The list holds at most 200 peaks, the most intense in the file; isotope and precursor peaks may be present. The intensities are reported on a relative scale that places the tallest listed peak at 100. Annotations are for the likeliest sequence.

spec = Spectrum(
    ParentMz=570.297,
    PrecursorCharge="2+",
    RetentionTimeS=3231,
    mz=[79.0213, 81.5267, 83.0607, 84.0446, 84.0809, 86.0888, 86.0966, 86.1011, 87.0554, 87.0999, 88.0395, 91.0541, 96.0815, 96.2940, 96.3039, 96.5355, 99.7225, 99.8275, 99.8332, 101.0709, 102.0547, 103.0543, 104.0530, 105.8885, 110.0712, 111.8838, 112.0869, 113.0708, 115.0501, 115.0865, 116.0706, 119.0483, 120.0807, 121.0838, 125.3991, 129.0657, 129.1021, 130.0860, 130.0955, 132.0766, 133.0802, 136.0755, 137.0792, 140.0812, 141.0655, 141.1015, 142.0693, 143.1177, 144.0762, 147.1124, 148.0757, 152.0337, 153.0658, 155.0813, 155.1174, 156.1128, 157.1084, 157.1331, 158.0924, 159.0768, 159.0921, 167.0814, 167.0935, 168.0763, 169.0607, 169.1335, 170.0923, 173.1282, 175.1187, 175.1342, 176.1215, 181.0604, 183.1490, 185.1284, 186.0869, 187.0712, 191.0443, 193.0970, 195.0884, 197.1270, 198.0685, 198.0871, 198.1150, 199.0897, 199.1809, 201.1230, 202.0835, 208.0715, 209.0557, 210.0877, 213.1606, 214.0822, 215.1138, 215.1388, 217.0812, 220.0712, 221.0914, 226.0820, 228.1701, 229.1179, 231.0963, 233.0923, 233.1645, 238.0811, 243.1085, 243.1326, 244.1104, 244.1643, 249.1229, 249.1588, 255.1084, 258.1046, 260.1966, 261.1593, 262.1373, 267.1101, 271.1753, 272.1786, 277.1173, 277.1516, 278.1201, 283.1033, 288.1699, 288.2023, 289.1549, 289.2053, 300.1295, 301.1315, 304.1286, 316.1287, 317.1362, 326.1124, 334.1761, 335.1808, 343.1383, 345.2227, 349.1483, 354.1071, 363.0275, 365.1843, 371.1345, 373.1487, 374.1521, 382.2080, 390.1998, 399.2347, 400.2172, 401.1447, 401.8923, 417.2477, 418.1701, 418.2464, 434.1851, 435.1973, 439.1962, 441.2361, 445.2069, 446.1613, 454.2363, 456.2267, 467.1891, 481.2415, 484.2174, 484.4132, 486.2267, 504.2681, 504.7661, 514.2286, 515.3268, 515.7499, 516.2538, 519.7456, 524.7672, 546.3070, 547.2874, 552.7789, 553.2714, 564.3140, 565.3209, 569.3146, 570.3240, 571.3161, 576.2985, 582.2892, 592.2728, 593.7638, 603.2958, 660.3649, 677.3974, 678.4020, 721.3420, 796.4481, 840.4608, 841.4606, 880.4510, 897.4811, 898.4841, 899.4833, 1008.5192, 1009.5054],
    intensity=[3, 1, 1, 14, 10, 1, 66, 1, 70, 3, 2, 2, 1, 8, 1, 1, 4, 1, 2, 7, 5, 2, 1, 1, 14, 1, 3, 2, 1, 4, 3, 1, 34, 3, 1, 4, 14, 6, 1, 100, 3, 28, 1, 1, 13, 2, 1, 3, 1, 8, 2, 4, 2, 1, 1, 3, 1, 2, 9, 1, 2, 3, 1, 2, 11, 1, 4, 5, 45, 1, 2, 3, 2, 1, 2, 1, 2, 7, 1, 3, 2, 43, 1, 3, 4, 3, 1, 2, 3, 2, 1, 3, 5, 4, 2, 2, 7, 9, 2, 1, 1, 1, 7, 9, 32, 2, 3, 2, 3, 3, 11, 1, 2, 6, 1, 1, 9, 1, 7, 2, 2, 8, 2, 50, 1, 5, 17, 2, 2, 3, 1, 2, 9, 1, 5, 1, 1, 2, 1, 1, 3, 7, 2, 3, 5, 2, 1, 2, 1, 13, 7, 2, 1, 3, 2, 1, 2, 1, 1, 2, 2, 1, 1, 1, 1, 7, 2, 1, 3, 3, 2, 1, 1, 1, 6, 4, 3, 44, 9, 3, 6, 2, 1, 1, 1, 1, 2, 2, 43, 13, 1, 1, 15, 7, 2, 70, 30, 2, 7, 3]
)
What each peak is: 175.1187 y1 +R, 288.2023 y2 +L, 417.2477 y3 +E, 564.3140 y4 +F, 677.3974 y5 +L, 840.4608 y6 +Y, 897.4811 y7 +G, 115.0501 b1 +[Carbamidomethyl]-G, 243.1085 b2 +Q, 300.1295 b3 +G, 157.1084 y1-H2O, 158.0924 y1-NH3, 271.1753 y2-NH3, 399.2347 y3-H2O, 400.2172 y3-NH3, 546.3070 y4-H2O, 547.2874 y4-NH3, 660.3649 y5-NH3, 880.4510 y7-NH3, 1008.5192 y8-NH3, 504.2681 y8-H2O²⁺, 226.0820 b2-NH3, 283.1033 b3-NH3, 87.0554 a1, 215.1138 a2, 186.0869 internal QG, 193.0970 internal GY-CO, 215.1388 internal EL-CO, 221.0914 internal GY, 233.1645 internal LF-CO, 243.1326 internal EL, 249.1229 internal FE-CO, 261.1593 internal LF, 277.1173 internal FE, 334.1761 internal GYL, 349.1483 internal QGY, 390.1998 internal LFE, 481.2415 internal GYLF, 84.0446 Imm-E-H2O, 86.0966 Imm-L/I, 101.0709 Imm-Q, 102.0547 Imm-E, 112.0869 Imm-R-NH3, 120.0807 Imm-F, 136.0755 Imm-Y, 87.0999 Imm-L/I isotope, 121.0838 Imm-F isotope, 137.0792 Imm-Y isotope, 176.1215 y1 isotope, 244.1104 b2 isotope, 272.1786 y2-NH3 isotope, 278.1201 internal FE isotope, 289.2053 y2 isotope, 301.1315 b3 isotope, 335.1808 internal GYL isotope, 504.7661 y8-H2O²⁺ isotope, 565.3209 y4 isotope, 678.4020 y5 isotope, 841.4606 y6 isotope, 898.4841 y7 isotope, 899.4833 y7 2nd isotope
Call: [Carbamidomethyl]-GQGYLFELR
ID confidence: 70%
Neutral mass: 1138.579 Da

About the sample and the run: Sample organism: Escherichia coli. enzyme=trypsin. Precursors were fragmented using HCD; instrument: Q Exactive.